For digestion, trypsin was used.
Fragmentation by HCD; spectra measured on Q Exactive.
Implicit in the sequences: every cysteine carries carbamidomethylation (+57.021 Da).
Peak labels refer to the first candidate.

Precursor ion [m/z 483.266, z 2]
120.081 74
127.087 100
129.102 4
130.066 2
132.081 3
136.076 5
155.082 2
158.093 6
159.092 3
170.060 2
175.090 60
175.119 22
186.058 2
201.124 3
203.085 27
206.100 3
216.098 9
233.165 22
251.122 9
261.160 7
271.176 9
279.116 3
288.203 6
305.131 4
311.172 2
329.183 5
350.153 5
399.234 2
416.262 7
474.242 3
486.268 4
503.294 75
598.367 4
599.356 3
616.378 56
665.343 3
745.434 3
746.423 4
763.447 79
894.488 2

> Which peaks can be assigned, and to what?
* 120.081 = imm F
* 158.093 = y1-NH3
* 175.090 = a2
* 175.119 = y1
* 201.124 = int. LS
* 203.085 = b2
* 216.098 = int. SQ
* 233.165 = int. FL-CO
* 251.122 = int. MF-CO
* 261.160 = int. FL
* 271.176 = y2-NH3
* 279.116 = int. MF
* 288.203 = y2
* 311.172 = int. LSQ-H2O
* 329.183 = int. LSQ
* 350.153 = b3
* 399.234 = y3-NH3
* 416.262 = y3
* 486.268 = y4-NH3
* 503.294 = y4
* 598.367 = y5-H2O
* 599.356 = y5-NH3
* 616.378 = y5
* 745.434 = y6-H2O
* 746.423 = y6-NH3
* 763.447 = y6
* 894.488 = y7

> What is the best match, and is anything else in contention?
AMFLSQLR
Certainty: high, 99%

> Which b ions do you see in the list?
b2 and b3.